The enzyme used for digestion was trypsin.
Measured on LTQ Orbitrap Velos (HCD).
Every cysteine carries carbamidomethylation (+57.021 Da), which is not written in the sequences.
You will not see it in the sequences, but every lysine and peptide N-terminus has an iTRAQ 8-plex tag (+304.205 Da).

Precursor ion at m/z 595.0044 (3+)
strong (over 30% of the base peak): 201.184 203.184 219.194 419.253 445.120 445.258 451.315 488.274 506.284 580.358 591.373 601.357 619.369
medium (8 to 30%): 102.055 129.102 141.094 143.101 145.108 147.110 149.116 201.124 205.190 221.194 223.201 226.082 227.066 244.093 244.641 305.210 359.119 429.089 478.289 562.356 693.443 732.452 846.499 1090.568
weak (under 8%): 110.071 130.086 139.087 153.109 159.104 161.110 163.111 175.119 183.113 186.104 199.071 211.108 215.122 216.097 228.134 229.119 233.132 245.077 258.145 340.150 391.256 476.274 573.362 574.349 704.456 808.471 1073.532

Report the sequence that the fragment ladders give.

A precursor at m/z 595.0044 with charge 3+ means a neutral mass of 1781.991 Da.

The y ladder begins at 19.018 (water plus a proton) and is read from the C-terminus:
y1 451.315: +432.297 = K(+304.21)
y2 580.358: +129.043 = E
y3 693.443: +113.085 = L/I
y4 808.471: +115.028 = D
From the last y ion to the intact peptide (MH+): 974.53 = an unread stretch

Reading from the N-terminal end, the b series starts at a proton (1.007):
b1 419.253: +418.246 = N with the terminal +304.21
b2 506.284: +87.031 = S
b3 619.369: +113.085 = L/I
b4 732.452: +113.083 = L/I
b5 846.499: +114.047 = N
b7 1090.568: +244.069 = maybe D + E, or M(+15.99) + P; order not shown
MH+ minus water minus the last b ion: 674.42 = an unread stretch

From b 846.499, y 808.471 and the neutral mass: 129.04 = E

The peptide assignment is NSLLNEDLEK, for which the calculated mass is 1781.998 Da. The ladders do not distinguish L from I.

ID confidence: confident, 99%
Annotation: {"y1+": 451.32, "y2+": 580.36, "y3+": 693.44, "y4+": 808.47, "b1+": 419.25, "b2+": 506.28, "b3+": 619.37, "b4+": 732.45, "b5+": 846.50, "b7+": 1090.57, "y2-H2O+": 562.36, "b2-H2O+": 488.27, "b3-H2O+": 601.36, "b7-NH3+": 1073.53, "a1+": 391.26, "a2+": 478.29, "a3+": 591.37, "a4+": 704.46, "internal SL-H2O": 183.11, "internal SL": 201.12, "internal NE-CO": 216.10, "internal NE-H2O": 226.08, "internal ED-H2O": 227.07, "internal LN": 228.13, "internal DL": 229.12, "internal NE": 244.09, "internal ED": 245.08, "internal NED": 359.12, "imm(E)": 102.06, "whole tag": 305.21}